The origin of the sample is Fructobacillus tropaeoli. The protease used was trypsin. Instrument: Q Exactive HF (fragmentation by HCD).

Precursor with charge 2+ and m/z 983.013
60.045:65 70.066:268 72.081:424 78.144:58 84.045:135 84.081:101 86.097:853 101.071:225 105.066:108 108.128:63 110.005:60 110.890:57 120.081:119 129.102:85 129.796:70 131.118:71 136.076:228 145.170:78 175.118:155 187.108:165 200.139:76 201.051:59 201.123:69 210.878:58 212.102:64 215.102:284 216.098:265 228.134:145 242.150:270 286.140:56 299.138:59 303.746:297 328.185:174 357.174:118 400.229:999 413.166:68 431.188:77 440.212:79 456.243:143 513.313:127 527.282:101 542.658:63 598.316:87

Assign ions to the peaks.
imm S	60.045
imm P	70.066
imm V	72.081
imm Q-NH3	84.045
imm L/I	86.097
imm Q	101.071
imm Y	136.076
y1	175.118
a2	187.108
int VQ-CO	200.139
b2	215.102
int VQ	228.134
int LQ	242.150
int AVD	286.140
b3	328.185
int AAVD	357.174
y3	400.229
b4	456.243
y4	513.313
b5	527.282
b6	598.316

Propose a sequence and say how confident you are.
DVLQAAVDYSVQYIPQR
Chance of being right: 0.90

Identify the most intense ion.
The ion at m/z 400.229 is y3, corresponding to the last 3 residues (PQR), charge 1+.

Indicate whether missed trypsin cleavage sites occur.
No.

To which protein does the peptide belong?
ATP-binding subunit ClpA (ClpA) (FTRO_0080070, A0A3F3H4L1), residues 296 to 312.

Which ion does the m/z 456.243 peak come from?
m/z 456.243 is assigned as b4, that is, the first 4 residues (DVLQ), charge 1+.